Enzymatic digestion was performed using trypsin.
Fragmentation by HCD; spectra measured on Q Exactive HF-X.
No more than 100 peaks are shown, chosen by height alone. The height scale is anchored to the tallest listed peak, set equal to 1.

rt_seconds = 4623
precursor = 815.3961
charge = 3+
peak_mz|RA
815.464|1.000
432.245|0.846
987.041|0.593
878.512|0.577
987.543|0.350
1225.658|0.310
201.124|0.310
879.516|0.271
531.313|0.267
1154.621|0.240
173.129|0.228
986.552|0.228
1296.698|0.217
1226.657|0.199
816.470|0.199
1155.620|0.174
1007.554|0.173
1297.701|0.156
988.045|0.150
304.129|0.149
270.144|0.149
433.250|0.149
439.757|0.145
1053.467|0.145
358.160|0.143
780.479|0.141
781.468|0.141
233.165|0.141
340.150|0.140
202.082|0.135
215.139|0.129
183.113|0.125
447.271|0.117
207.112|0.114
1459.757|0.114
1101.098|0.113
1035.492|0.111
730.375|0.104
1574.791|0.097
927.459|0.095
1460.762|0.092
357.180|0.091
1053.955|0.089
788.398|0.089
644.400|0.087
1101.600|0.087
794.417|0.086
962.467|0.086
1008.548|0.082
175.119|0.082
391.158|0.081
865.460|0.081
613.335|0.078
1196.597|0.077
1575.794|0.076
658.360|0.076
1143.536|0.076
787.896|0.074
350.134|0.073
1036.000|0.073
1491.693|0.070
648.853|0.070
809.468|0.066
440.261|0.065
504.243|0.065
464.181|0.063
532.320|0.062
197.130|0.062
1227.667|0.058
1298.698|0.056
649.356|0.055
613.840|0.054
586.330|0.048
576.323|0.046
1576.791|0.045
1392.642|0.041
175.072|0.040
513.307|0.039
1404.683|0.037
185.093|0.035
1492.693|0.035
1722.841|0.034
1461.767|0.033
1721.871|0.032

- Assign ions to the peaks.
  432.245 y4 | 878.512 y8 | 1225.658 y11 | 201.124 b2 | 879.516 y8 13C | 531.313 y5 | 1154.621 y10 | 173.129 a2 | 1296.698 y12 | 1226.657 y11 13C | 1155.620 y10 13C | 1007.554 y9 | 1297.701 y12 13C | 270.144 b3-H2O | 433.250 y4 13C | 439.757 y8(2+) | 781.468 y7 | 202.082 int SN | 183.113 b2-H2O | 447.271 int PHIV | 1459.757 y13 | 1035.492 y18(2+) | 730.375 y13(2+) | 1574.791 y14 | 1460.762 y13 13C | 357.180 b4-H2O | 788.398 y14(2+) 13C | 644.400 y6 | 613.335 y11(2+) | 1575.794 y14 13C | 787.896 y14(2+) | 350.134 int DYA | 1036.000 y18(2+) 13C | 648.853 y12(2+) | 440.261 y8(2+) 13C | 504.243 b5-H2O | 464.181 int SNFD | 532.320 y5 13C | 197.130 int VP | 1227.667 y11 13C2 | 1298.698 y12 13C2 | 649.356 y12(2+) 13C | 613.840 y11(2+) 13C | 1576.791 y14 13C2 | 175.072 int SS | 513.307 y5-H2O | 185.093 int PS | 1461.767 y13 13C2 | 1721.871 y15

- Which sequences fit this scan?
  LSSSFSNFDYAAFEPHIVPSTK
Confidence: 99%

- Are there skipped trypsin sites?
  Missed cleavages: none.

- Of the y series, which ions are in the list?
  y4, y5, y6, y7, y8, y9, y10, y11, y12, y13, y14, y15 and y18.

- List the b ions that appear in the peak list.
  b2.

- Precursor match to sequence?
  The calculated m/z is 815.3971, so the error is -1.3 ppm.